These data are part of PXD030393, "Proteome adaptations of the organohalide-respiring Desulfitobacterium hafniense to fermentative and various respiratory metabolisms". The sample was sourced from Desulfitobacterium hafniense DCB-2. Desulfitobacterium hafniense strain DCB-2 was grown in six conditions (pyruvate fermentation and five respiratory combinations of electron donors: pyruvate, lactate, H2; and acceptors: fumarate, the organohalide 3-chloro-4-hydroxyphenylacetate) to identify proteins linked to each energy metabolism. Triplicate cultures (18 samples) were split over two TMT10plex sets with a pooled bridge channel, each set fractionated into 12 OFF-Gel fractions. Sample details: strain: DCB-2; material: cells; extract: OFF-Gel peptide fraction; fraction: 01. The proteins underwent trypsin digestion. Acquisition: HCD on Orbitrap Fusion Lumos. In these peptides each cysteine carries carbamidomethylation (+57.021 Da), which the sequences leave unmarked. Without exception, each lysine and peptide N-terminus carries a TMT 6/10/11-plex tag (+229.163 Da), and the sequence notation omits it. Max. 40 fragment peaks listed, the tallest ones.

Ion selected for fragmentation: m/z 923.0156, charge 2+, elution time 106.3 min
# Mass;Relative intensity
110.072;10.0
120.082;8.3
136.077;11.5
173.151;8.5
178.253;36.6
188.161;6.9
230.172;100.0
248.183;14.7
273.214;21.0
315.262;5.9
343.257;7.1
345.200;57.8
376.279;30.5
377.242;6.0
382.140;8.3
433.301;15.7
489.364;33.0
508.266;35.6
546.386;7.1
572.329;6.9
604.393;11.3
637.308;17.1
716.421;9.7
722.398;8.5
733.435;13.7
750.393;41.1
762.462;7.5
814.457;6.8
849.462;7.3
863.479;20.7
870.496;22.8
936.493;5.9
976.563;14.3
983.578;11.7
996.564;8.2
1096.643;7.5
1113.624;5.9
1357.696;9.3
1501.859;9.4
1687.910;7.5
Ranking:
1. YDEIVSFSELGK [0.98]
Calculated monoisotopic mass: 1843.9973 Da
Precursor error: +10.5 ppm
Protein match: ABC transporter related (Dhaf_4465, B8FVR6)
Protein positions: 132-143
Order taken from the database: Y1-D2, S8-E9
Interpreted peaks:
mz,ion
120.082,imm. F
136.077,imm. Y
230.172,whole tag
376.279,y1
433.301,y2
508.266,b2
546.386,y3
637.308,b3
722.398,a4
750.393,b4
762.462,y5
849.462,b5
936.493,b6
996.564,y7